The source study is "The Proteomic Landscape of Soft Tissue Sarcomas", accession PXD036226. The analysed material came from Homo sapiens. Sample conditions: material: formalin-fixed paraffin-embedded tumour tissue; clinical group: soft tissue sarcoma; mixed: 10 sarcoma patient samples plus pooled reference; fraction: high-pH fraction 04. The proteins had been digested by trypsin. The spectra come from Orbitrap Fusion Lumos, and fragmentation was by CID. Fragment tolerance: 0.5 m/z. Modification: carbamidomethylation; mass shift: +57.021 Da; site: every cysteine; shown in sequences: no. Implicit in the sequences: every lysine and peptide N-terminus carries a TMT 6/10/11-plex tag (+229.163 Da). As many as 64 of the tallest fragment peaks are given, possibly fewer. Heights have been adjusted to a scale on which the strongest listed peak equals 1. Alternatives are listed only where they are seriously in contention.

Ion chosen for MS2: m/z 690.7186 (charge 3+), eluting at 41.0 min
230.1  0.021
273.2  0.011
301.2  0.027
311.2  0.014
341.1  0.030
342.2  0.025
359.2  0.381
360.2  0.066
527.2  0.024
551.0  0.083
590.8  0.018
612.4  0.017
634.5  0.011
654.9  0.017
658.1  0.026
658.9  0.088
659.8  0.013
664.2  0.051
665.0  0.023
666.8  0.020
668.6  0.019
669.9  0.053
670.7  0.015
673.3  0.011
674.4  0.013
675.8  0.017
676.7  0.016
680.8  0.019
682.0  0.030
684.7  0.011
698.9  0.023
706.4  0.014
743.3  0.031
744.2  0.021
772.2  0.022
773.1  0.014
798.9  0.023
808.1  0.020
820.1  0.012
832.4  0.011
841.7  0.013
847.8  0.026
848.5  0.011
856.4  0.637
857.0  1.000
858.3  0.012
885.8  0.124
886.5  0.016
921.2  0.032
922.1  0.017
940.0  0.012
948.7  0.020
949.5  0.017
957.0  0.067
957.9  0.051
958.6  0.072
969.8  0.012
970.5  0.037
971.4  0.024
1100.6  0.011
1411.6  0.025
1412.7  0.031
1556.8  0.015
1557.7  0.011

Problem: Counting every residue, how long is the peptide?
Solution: It contains 15 residues.

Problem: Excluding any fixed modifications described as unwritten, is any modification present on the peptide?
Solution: No.

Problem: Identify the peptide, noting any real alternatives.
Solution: {"APESEKPAQSLDPSR": "99%"}

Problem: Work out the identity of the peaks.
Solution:
| m/z | ion |
|---|---|
| 359.2 | y(3)+ |
| 970.5 | y(9)+ |
| 885.8 | y(14)++ |
| 301.2 | b(1)+ |
| 527.2 | b(3)+ |
| 743.3 | b(5)+ |
| 551.0 | b(6)++ |
| 698.9 | b(9)++ |
| 798.9 | b(11)++ |
| 856.4 | b(12)++ |
| 341.1 | y(3)-H2O+ |
| 360.2 | y(3)+ isotope |
| 971.4 | y(9)+ isotope |

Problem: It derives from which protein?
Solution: Protein phosphatase 1 regulatory subunit 12C (PPP1R12C, Q9BZL4), residues 578 to 592.

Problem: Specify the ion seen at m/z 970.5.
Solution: The peak at m/z 970.5 is the ion y(9)+, which here means the last 9 residues (PAQSLDPSR), charge 1+.

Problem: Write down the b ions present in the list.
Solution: b1, b3, b5, b6, b9, b11 and b12.